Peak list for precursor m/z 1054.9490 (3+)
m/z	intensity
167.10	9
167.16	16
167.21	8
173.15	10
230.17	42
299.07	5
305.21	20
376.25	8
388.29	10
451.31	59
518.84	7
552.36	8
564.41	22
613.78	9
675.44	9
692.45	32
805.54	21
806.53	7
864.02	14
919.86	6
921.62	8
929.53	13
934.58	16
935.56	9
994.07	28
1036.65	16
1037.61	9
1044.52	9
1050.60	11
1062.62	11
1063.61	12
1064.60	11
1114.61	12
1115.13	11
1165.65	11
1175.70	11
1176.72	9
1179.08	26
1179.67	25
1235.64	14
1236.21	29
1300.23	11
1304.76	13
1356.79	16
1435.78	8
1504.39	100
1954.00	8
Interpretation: [TMTpro]-ALK[TMTpro]DEEK[TMTpro]MELQEIQLK[TMTpro] with an M+1 precursor
Chance of being right: 70%
Other candidates: [TMTpro]-ALK[TMTpro]DEEK[TMTpro]MELQ[Deamidated]EIQLK[TMTpro], probability 20%
Deamidation and a 13C precursor both add about 1 Da.
Precursor neutral mass: 3161.825 Da (M+1 peak)
Fragment matches for the leading candidate: y1 (451.31), y3 (692.45), b9^2+ (994.07), y2 (564.41), y4 (805.54), whole tag (305.21), b4 (1036.65), y5 (934.58), b7^2+ (864.02), y8 (1304.76), b8^2+ (929.53), y12^2+ (1063.61), b10^2+ (1050.60), y7 (1175.70), y3-NH3 (675.44), y9 (1435.78), b1 (376.25), b3 (921.62), b4^2+ (518.84)

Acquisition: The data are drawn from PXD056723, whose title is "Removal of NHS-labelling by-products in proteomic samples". Organisms in this study: Homo sapiens and Bos taurus. Enzymatic digestion was performed using trypsin. Data were collected with HCD fragmentation on Orbitrap Ascend.